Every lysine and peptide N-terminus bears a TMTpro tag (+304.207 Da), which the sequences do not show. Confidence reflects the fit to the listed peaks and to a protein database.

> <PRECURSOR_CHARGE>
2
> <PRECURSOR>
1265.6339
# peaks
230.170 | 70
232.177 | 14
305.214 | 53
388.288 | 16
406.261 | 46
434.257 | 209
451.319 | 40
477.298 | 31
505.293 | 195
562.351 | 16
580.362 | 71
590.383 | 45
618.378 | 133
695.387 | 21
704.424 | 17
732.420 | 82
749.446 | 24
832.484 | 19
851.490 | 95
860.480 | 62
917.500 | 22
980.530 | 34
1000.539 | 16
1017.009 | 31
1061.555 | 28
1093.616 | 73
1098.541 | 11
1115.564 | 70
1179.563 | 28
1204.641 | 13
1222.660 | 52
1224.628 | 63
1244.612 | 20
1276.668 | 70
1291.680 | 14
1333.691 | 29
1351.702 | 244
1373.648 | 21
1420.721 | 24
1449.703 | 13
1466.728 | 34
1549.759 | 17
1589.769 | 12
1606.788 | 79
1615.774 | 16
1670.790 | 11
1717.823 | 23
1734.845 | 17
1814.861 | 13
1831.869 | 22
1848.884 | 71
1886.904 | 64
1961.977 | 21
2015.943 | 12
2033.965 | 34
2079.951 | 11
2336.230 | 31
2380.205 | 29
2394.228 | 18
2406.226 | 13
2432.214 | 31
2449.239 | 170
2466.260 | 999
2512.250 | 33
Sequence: EAINQGM[+15.9949]DEELERDEK
Posterior probability: 99%
Formula: C92[13C]14H174N24[15N]4O40S
Error: +0.7 ppm
Share of listed intensity explained: 54%
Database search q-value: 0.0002
Protein match: Pyruvate dehydrogenase E1 component subunit beta, mitochondrial (Pdhb, Q9D051)
Position in protein: 37-52
Stretches of unproven order: none
Interpreted peaks: 1351.702 is y8, 434.257 is b1, 505.293 is b2, 618.378 is b3, 851.490 is y4, 732.420 is b4, 1606.788 is y11-CH4SO, 1093.616 is y6, 580.362 is y2, 1848.884 is y13-CH4SO, 1115.564 is b8-CH4SO, 1886.904 is b14-CH4SO, 860.480 is b5, 305.214 is whole tag, 1222.660 is y7, 406.261 is a1, 590.383 is a3, 451.319 is y1, 1466.728 is y9, 980.530 is y5, 477.298 is a2, 1333.691 is y8-H2O, 1179.563 is b8, 917.500 is b6, 1961.977 is y14-CH4SO, 695.387 is y3, 1373.648 is b10-CH4SO, 1244.612 is b9-CH4SO, 832.484 is a5, 1549.759 is y10-CH4SO, 1734.845 is y12-CH4SO, 704.424 is a4, 1000.539 is b7-CH4SO, 1615.774 is b12-CH4SO, 562.351 is y2-H2O, 1204.641 is y7-H2O, 1449.703 is y9-NH3, 2015.943 is b15-CH4SO, 1670.790 is y11, 2079.951 is b15

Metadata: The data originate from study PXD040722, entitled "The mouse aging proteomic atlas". The origin of the sample is Mus musculus. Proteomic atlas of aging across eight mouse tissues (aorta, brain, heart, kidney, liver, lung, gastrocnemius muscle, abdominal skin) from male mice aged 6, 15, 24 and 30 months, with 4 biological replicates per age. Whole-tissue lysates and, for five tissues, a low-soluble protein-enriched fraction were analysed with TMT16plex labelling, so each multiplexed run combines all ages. Recorded for this sample: strain: C57BL/6J; genotype: wild type; mixed in run: ages 6, 15, 24 and 30 months. For digestion, trypsin was used. MS instrument: Orbitrap Fusion Lumos.